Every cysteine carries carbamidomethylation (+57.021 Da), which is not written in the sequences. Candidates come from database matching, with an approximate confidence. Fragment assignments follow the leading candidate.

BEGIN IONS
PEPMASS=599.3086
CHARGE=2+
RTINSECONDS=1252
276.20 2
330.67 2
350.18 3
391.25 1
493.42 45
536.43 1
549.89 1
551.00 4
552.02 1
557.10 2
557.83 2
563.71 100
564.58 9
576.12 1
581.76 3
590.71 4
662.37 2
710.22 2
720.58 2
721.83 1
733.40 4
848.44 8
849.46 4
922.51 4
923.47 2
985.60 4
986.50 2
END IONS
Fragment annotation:
ion	m/z
y2	276.20
y3	391.25
y7	733.40
y8	848.44
y9	985.60
y9++	493.42
b3	350.18
b9	922.51
y8 isotope	849.46
b9 isotope	923.47
y9 isotope	986.50
Peptide: VLHDASLADEK
Estimated confidence: almost certain, 99%
PTMs: none | Molecular formula: C51H84N14O19 | Error: -0.9 ppm | Matched intensity: 36% | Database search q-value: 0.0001 | Protein: V/A-type H+-transporting ATPase subunit G/H (B2M23_17640, A0AAC9QX55) | Taxon: Eubacterium limosum | Neutral mass: 1196.603 Da | Order taken from the database: V1-L2, A5-A8, E10-K11

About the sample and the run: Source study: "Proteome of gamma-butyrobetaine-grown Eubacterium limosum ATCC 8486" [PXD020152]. Sample organism: Eubacterium limosum. The sample: strain: ATCC 8486; genome: CP019962.1; material: cells; treatment: gamma-butyrobetaine as growth substrate; dose: 50 mM; medium: defined anaerobic low salt medium. Digestion was done with trypsin. The measurements were made on Orbitrap Fusion. The fragment scans are low resolution (about ±0.5 m/z).